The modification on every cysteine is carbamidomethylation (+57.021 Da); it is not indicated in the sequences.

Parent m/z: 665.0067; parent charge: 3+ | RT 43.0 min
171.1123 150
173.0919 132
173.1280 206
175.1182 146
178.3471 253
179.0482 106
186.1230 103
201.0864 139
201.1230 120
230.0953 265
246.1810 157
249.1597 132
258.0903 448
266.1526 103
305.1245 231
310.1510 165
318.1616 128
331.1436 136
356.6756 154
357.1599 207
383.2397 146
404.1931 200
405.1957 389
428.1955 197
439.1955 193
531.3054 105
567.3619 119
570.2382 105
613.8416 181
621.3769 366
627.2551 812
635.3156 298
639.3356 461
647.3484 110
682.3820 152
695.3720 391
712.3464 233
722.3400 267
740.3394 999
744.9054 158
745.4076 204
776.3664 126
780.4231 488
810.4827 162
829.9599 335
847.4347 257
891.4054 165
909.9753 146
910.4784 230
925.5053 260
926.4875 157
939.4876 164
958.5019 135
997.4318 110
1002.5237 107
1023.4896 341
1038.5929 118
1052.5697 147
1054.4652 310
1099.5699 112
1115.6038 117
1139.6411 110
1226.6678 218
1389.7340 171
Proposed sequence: EAVSGGLKVEPGFSPFSER - high, 90%
Modifications: none
Formula: C89H137N23O29
Monoisotopic mass: 1991.9953 Da
Explained intensity: 12%
Bond coverage: 6 of 18
Precursor neutral mass: 1991.998 Da
Order not fixed by the main ion series: E1-A2, S4-E10, P11-F13, P15-E18
Peak annotations:
171.1123 150 unknown
173.0919 132 a2
173.1280 206 unknown
175.1182 146 y1
178.3471 253 unknown
179.0482 106 unknown
186.1230 103 unknown
201.0864 139 b2
201.1230 120 unknown
230.0953 265 unknown
246.1810 157 unknown
249.1597 132 unknown
258.0903 448 unknown
266.1526 103 unknown
305.1245 231 unknown
310.1510 165 unknown
318.1616 128 y5(2+)
331.1436 136 unknown
356.6756 154 unknown
357.1599 207 unknown
383.2397 146 unknown
404.1931 200 unknown
405.1957 389 unknown
428.1955 197 unknown
439.1955 193 unknown
531.3054 105 unknown
567.3619 119 unknown
570.2382 105 unknown
613.8416 181 unknown
621.3769 366 unknown
627.2551 812 unknown
635.3156 298 y5
639.3356 461 unknown
647.3484 110 unknown
682.3820 152 unknown
695.3720 391 unknown
712.3464 233 unknown
722.3400 267 y6
740.3394 999 unknown
744.9054 158 unknown
745.4076 204 unknown
776.3664 126 unknown
780.4231 488 unknown
810.4827 162 unknown
829.9599 335 unknown
847.4347 257 y16(2+)
891.4054 165 unknown
909.9753 146 unknown
910.4784 230 unknown
925.5053 260 unknown
926.4875 157 unknown
939.4876 164 unknown
958.5019 135 unknown
997.4318 110 unknown
1002.5237 107 unknown
1023.4896 341 y9
1038.5929 118 unknown
1052.5697 147 unknown
1054.4652 310 unknown
1099.5699 112 unknown
1115.6038 117 unknown
1139.6411 110 unknown
1226.6678 218 unknown
1389.7340 171 unknown

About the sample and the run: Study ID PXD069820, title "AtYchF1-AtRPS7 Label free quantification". organism=Arabidopsis thaliana. Label-free proteomics of Arabidopsis seedlings overexpressing AtYchF1 or AtRPS7 in their respective knockdown mutant backgrounds. Lines expressing interaction-deficient mutant forms are included to assess the functional significance of the YchF1–RPS7 interaction, with Columbia wild type as a control. Sample conditions: material: whole seedlings; time: 11 days old. Protease: trypsin. Spectra were acquired by HCD fragmentation; the instrument was Orbitrap Fusion Lumos.